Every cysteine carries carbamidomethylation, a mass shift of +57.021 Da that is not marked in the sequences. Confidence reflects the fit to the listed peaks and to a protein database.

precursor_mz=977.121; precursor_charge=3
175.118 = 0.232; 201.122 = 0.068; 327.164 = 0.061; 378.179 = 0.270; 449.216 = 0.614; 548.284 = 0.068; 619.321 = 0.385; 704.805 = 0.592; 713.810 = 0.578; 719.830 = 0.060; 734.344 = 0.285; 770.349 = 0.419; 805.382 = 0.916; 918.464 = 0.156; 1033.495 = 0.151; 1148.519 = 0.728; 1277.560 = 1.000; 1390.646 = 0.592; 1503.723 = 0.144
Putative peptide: TPGAVNACHLSCSALLQ[Deamidated]DN[Deamidated]IADAVACAK - fairly high
Chemical formula: C120H197N35O44S3
Matched intensity: 96%
Bond coverage: 13 of 27
What each peak is: 378.179 (y3), 449.216 (y4), 548.284 (y5), 619.321 (y6), 734.344 (y7), 805.382 (y8), 918.464 (y9), 1033.495 (y10), 1148.519 (y11), 1277.560 (y12), 1390.646 (y13), 1503.723 (y14), 327.164 (b4), 713.810 (b14++), 770.349 (b15++), 201.122 (y2-NH3), 704.805 (b14-H2O++)

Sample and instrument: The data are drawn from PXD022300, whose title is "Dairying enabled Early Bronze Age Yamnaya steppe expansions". The sample: organism: Homo sapiens; material: dental calculus (ancient). Protease: trypsin. Instrument | Q Exactive HF.